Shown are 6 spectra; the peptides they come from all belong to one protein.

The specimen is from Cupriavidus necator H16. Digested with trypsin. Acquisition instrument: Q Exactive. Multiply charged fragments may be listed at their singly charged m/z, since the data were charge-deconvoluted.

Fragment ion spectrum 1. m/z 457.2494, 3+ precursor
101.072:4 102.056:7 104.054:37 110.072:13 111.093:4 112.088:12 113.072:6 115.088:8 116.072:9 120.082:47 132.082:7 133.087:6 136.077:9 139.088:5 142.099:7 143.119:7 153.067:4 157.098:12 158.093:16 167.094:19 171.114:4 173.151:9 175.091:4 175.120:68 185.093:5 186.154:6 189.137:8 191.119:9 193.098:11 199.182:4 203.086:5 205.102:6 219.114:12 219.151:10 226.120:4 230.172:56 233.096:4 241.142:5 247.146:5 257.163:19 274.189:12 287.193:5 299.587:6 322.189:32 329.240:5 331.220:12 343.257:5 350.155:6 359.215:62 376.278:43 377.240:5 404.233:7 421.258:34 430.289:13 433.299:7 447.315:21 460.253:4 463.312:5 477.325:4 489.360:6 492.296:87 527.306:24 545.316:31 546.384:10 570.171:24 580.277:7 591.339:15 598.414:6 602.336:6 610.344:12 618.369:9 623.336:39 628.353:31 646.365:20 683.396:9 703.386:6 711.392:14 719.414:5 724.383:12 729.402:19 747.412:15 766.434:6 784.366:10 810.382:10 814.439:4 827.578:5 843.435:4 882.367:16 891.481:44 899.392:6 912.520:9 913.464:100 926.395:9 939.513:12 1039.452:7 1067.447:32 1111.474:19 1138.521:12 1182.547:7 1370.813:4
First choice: (tmt)-EVSTTMAFVR (99%)
Explained peaks: 492.296 y4, 175.120 y1, 359.215 b1, 230.172 cleaved tag, 120.082 F immonium, 623.336 y5, 104.054 M immonium, 421.258 y3, 628.353 b4-H2O, 545.316 b3, 527.306 b3-H2O, 646.365 b4, 729.402 b5-H2O, 257.163 y2-NH3, 158.093 y1-NH3, 747.412 b5, 430.289 a2, 112.088 R-NH3 immonium, 274.189 y2, 219.114 AF internal, 724.383 y6, 331.220 a1, 219.151 FV-CO internal, 191.119 AF-CO internal, 618.369 a4, 102.056 E immonium, 404.233 y3-NH3, 350.155 MAF internal, 205.102 TM-CO internal, 247.146 FV internal, 719.414 a5, 203.086 MA internal, 233.096 TM internal, 175.091 MA-CO internal

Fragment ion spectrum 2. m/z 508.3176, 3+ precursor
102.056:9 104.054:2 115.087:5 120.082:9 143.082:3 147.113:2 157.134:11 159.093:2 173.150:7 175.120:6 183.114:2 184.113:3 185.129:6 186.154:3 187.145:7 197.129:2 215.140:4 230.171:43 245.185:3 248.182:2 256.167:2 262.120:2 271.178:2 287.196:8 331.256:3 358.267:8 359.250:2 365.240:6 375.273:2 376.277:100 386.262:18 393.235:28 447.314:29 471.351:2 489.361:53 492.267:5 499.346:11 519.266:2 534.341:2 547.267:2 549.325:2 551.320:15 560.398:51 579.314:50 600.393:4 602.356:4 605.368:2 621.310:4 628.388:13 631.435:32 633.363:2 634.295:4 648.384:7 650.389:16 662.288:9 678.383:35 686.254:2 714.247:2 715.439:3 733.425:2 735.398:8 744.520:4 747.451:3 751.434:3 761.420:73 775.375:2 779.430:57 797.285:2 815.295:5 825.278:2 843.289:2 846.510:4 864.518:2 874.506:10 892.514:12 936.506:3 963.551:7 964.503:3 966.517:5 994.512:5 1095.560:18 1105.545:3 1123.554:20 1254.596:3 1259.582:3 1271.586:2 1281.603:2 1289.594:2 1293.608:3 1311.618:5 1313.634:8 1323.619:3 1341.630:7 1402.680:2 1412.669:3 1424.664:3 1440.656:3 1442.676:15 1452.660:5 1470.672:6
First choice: (tmt)-YWVTLAALK(tmt) (99%)
Explained peaks: 376.277 y1, 761.420 b4-H2O, 779.430 b4, 489.361 y2, 560.398 y3, 579.314 b2, 230.171 cleaved tag, 678.383 b3, 631.435 y4, 393.235 b1, 650.389 a3, 551.320 a2, 892.514 b5, 157.134 LA-CO internal, 874.506 b5-H2O, 358.267 y1-H2O, 187.145 TL-CO internal, 963.551 b6, 185.129 LA internal, 365.240 a1, 115.087 AA-CO internal, 215.140 TL internal, 744.520 y5, 143.082 AA internal, 751.434 a4, 245.185 y2^2, 864.518 a5, 159.093 W immonium, 471.351 y2-H2O, 359.250 y1-NH3, 197.129 TL-H2O internal, 256.167 LAA internal

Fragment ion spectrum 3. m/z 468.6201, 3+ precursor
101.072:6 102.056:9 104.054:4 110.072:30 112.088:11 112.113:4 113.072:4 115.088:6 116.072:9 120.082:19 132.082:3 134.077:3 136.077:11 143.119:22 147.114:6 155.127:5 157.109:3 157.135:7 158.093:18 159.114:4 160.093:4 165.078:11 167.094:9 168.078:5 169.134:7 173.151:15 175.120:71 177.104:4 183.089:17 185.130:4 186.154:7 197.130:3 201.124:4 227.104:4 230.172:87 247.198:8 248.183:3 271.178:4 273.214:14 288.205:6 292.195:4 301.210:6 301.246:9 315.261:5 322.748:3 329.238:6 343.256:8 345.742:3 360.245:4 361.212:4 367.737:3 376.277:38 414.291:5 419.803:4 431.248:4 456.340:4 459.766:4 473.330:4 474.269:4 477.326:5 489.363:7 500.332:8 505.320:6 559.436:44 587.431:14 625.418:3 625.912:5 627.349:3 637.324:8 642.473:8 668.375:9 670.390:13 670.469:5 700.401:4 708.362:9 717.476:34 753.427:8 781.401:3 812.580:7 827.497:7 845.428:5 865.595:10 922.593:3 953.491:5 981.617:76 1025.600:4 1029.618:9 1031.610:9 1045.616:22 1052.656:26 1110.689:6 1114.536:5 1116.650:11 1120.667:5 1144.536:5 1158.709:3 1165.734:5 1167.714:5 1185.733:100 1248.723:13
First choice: (tmt)-K(tmt)M(ox)PVDAIR (99%)
Explained peaks: 230.172 cleaved tag, 981.617 b5-CH4SO, 175.120 y1, 559.436 a1, 1052.656 b6-CH4SO, 1045.616 b5, 158.093 y1-NH3, 587.431 b1, 670.390 y6, 112.088 R-NH3 immonium, 1116.650 b6, 753.427 y7-CH4SO, 288.205 y2, 670.469 b2-CH4SO, 1165.734 b7-CH4SO, 271.178 y2-NH3, 474.269 y4, 104.054 M immonium, 157.109 y1-H2O, 367.737 b2^2

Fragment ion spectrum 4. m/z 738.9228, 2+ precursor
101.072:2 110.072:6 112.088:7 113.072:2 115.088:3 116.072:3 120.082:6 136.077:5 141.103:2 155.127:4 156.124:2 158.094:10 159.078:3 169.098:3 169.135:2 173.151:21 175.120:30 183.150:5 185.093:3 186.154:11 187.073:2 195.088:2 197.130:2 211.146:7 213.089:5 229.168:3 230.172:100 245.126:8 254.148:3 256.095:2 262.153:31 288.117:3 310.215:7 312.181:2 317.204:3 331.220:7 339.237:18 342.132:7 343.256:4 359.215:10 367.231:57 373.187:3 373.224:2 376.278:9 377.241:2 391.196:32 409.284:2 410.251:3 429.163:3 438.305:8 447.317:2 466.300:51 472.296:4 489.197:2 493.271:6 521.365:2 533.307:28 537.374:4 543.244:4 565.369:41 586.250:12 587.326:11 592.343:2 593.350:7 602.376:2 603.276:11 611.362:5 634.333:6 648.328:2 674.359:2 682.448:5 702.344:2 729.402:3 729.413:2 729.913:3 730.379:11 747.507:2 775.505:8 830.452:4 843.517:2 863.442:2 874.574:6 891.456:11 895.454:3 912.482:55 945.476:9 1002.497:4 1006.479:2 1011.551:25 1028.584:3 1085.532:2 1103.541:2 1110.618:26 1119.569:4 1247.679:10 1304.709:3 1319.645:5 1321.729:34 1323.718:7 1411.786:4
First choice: (tmt)-HVVPIVPDESR (99%)
Explained peaks: 230.172 cleaved tag, 367.231 b1, 912.482 y8, 466.300 b2, 565.369 b3, 391.196 y3, 262.153 y2, 175.120 y1, 1110.618 y10, 1011.551 y9, 339.237 a1, 586.250 y5-NH3, 603.276 y5, 158.094 y1-NH3, 775.505 b5, 438.305 a2, 245.126 y2-NH3, 211.146 PI internal, 112.088 R-NH3 immonium, 342.132 PDE internal, 310.215 VPI internal, 874.574 b6, 110.072 H immonium, 183.150 PI-CO internal, 213.089 PD internal, 537.374 a3, 729.913 p-H2O^2, 429.163 PDES internal, 185.093 PD-CO internal, 895.454 y8-NH3, 373.187 y3-H2O, 169.135 VP-CO internal, 702.344 y6, 747.507 a5, 409.284 VVPI internal, 197.130 VP internal, 489.197 y4-NH3

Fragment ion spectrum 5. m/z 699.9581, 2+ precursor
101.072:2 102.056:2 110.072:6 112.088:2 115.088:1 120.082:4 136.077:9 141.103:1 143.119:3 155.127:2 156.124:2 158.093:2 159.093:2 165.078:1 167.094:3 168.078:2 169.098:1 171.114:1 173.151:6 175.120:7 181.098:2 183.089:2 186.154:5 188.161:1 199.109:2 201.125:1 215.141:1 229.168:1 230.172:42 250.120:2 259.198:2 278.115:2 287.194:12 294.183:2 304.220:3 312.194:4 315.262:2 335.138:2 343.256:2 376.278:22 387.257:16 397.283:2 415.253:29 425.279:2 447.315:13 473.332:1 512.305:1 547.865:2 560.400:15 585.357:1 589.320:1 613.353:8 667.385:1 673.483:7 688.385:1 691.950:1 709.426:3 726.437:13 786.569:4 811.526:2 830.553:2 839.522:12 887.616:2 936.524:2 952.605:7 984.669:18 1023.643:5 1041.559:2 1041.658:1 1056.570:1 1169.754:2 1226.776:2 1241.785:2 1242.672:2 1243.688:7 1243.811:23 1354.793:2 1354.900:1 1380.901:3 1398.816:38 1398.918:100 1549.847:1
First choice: (tmt)-GQPTLILAK(tmt) (99%)
Explained peaks: 1398.918 p, 230.172 cleaved tag, 415.253 b2, 376.278 y1, 984.669 y7, 387.257 a2, 560.400 y3, 447.315 y2, 726.437 b5, 287.194 b1, 839.522 b6, 613.353 b4, 673.483 y4, 952.605 b7, 1023.643 b8, 312.194 PTL internal, 786.569 y5, 259.198 a1, 294.183 PTL-H2O internal, 425.279 PTLI internal, 811.526 a6, 101.072 Q immonium, 887.616 y6, 547.865 y8-H2O^2, 585.357 a4, 512.305 b3

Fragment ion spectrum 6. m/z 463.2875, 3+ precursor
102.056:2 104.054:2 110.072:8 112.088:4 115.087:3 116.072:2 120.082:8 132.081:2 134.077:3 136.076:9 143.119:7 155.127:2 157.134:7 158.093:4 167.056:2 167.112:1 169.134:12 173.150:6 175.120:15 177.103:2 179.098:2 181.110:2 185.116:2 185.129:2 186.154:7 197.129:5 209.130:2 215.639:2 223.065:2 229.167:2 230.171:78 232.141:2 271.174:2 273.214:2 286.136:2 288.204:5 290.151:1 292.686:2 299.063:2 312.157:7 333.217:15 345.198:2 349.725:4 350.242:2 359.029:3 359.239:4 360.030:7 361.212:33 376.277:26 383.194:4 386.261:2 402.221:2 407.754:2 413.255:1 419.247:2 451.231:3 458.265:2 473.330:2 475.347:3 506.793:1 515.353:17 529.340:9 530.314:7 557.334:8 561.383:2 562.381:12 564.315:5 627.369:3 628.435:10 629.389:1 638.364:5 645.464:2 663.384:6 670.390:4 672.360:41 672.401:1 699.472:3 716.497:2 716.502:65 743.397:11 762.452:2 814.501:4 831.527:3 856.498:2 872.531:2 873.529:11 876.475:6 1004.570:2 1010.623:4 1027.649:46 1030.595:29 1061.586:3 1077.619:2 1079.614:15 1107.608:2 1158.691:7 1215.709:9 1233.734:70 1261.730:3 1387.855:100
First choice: (tmt)-MPVDAIRK(tmt) (99%)
Explained peaks: 1387.855 p, 230.171 cleaved tag, 1027.649 y7, 672.360 b4, 361.212 b1, 376.277 y1, 515.353 y2-NH3, 333.217 a1, 743.397 b5, 628.435 y3-NH3, 529.340 a3, 557.334 b3, 312.157 PVD internal, 1010.623 y7-NH3, 814.501 y5-NH3, 383.194 PVDA internal, 112.088 R-NH3 immonium, 699.472 y4-NH3, 831.527 y5, 350.242 y4-NH3^2, 645.464 y3, 407.754 y5-NH3^2, 458.265 b2, 716.497 y4, 104.054 M immonium, 506.793 b7^2

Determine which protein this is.
Pyruvate dehydrogenase E1 component (pdhA, Q59097).

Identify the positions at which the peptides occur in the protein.
GQPTLILAK (387-395), KMPVDAIR (417-424), MPVDAIRK (418-425), EVSTTMAFVR (498-507), HVVPIVPDESR (521-531), YWVTLAALK (855-863).

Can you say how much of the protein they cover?
5%, that is 48 of 895 residues.